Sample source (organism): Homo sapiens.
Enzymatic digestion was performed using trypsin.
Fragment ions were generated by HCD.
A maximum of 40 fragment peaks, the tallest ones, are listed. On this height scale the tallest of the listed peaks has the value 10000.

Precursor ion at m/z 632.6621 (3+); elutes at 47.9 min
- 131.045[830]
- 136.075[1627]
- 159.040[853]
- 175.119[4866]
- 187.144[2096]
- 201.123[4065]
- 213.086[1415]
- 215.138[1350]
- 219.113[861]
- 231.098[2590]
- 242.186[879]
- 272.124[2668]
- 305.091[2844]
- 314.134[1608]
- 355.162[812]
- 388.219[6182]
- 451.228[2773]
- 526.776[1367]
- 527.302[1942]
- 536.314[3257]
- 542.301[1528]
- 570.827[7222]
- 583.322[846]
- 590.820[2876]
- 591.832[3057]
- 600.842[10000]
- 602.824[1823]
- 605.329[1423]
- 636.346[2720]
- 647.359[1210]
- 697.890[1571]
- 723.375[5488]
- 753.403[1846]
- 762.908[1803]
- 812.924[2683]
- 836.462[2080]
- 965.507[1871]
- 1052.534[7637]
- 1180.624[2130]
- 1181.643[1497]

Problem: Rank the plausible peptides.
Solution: (carb)-DLTETLKSELSGKFER
Probability correct: 99%

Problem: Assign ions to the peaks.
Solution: 131.045 [a1], 159.040 [b1], 175.119 [y1], 187.144 [int. LT-CO], 201.123 [int. LS], 213.086 [int. TE-H2O], 215.138 [int. LT], 231.098 [int. TE], 242.186 [int. LK], 272.124 [b2], 355.162 [b3-H2O], 451.228 [y3], 526.776 [y9^2+], 590.820 [y10^2+], 636.346 [y5], 647.359 [y11^2+], 697.890 [y12^2+], 723.375 [y6], 753.403 [y13-H2O^2+], 812.924 [y14^2+], 836.462 [y7], 965.507 [y8], 1052.534 [y9], 1180.624 [y10]